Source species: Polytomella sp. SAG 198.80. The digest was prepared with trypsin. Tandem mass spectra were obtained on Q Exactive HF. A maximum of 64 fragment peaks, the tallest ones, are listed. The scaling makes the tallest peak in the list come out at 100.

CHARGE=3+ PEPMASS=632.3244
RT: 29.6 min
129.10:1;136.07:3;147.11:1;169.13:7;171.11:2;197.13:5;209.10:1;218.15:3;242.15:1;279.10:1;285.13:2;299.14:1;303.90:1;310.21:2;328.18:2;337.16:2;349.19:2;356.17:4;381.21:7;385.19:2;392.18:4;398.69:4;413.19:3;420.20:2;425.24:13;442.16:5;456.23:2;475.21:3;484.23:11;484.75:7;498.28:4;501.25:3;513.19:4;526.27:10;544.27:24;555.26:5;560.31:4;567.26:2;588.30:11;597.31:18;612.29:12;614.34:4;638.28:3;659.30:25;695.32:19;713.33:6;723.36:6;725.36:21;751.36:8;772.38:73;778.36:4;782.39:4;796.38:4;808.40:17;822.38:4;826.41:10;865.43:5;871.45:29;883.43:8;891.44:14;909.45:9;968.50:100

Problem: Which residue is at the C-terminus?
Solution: Lysine, i.e. K.

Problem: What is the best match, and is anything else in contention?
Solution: LGAFHAQTTPVIDYYAK 99%

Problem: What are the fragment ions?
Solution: y1 (147.11), y2 (218.15), y3 (381.21), y4 (544.27), y5 (659.30), y6 (772.38), y7 (871.45), y8 (968.50), y8 2+ (484.75), y16 2+ (891.44), b2 (171.11), b3 (242.15), b5 (526.27), b6 (597.31), b7 (725.36), b8 (826.41), y1-H2O (129.10), b8-H2O (808.40), b9-H2O (909.45), a5 (498.28), int. PV-CO (169.13), int. PV (197.13), int. HA (209.10), int. DY (279.10), int. FH (285.13), int. PVI (310.21), int. VID (328.18), int. HAQ (337.16), int. AFH (356.17), int. IDY (392.18), int. GAFH (413.19), int. PVID (425.24), int. DYY (442.16), int. FHAQ (484.23), int. DYYA (513.19), int. PVIDY (588.30), int. PVIDYY (751.36), imm Y (136.07)